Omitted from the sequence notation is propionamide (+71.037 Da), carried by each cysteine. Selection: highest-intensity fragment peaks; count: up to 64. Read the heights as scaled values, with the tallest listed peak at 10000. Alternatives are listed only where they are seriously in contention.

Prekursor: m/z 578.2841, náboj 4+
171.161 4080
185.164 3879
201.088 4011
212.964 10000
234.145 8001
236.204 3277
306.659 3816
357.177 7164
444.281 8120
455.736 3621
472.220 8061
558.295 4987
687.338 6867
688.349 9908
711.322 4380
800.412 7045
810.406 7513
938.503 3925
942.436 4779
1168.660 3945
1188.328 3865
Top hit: ADREPAAVKPTENNEDEPISK
How sure: fairly high, 90%
Competing matches: none found
Formula: C96H156N28O38
Monoisotopic mass: 2309.1135 Da
Share of listed intensity explained: 38%
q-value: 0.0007
Organism: Bos taurus
Order not shown by the fragments: A1-E4, P5-V8, P10-E15, D16-E17, P18-I19, S20-K21
Assignments: y6 = 688.35, y4 = 444.28, b4 = 472.22, y2 = 234.15, b8 = 810.41, b9 = 938.50

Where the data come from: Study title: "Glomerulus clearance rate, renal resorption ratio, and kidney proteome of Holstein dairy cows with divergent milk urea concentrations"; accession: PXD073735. This sample is of Bos taurus origin. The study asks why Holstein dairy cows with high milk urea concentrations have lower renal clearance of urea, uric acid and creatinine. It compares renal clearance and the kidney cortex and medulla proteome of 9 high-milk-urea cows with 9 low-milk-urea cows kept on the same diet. The sample: strain: German Holstein; material: kidney cortex and medulla; medium: total mixed ration, 15% crude protein. Digestion of the proteins employed trypsin. Tandem mass spectra were obtained on Q Exactive HF.